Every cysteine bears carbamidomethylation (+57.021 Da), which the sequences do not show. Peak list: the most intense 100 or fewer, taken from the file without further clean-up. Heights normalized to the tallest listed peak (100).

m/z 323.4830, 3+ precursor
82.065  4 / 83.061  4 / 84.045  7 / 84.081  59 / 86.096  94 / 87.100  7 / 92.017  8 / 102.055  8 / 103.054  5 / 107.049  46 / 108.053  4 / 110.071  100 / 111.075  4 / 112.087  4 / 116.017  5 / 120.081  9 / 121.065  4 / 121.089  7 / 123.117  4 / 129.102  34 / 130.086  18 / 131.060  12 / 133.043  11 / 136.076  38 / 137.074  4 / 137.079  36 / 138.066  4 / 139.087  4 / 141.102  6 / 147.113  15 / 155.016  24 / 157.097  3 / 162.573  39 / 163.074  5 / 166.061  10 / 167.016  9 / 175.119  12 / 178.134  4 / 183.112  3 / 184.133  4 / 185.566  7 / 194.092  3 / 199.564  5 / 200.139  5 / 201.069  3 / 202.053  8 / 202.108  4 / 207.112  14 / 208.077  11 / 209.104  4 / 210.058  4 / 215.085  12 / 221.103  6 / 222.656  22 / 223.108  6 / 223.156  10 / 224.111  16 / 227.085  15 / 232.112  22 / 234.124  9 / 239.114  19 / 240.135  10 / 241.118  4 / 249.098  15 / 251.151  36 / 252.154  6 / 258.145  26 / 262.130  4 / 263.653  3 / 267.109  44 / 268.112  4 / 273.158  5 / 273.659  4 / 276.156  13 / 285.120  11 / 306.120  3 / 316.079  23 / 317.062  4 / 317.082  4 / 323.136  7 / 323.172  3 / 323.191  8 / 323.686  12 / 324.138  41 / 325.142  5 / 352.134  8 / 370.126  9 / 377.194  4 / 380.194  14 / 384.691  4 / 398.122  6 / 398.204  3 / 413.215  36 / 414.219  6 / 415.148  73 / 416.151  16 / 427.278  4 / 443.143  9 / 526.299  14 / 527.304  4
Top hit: (ac)-QNKIS(ph)EK [90%]
Chemical formula: C37H66N11O17P | Calculated mass: 967.4376 Da | Share of listed intensity explained: 30% | Neutral mass: 967.427 Da | Stretches of unproven order: Q1-N2
Identified fragments: imm(L/I) at 86.10 | imm(K-NH3) at 84.08 | b2-H2O at 267.11 | b3 at 413.22 | y1-H2O at 129.10 | y2-H2O at 258.15 | y1-NH3 at 130.09 | y1 at 147.11 | b3²⁺ at 207.11 | b4 at 526.30 | y2 at 276.16 | b2 at 285.12 | imm(E) at 102.06 | imm(E-H2O) at 84.05 | imm(L/I) 13C at 87.10 | b3 13C at 414.22 | b2-H2O 13C at 268.11 | b4 13C at 527.30 | b4²⁺ at 263.65

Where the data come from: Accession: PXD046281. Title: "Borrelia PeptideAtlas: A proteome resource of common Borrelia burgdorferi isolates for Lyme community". Species sampled: Borreliella burgdorferi. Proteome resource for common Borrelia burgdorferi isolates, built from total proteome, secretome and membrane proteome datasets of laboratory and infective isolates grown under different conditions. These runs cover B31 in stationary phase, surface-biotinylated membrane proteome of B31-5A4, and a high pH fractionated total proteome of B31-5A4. Conditions of this sample: run type: fraction series; strain: B31-5A4; extract: total proteome, high pH reversed-phase fractionation; fraction: fraction 14.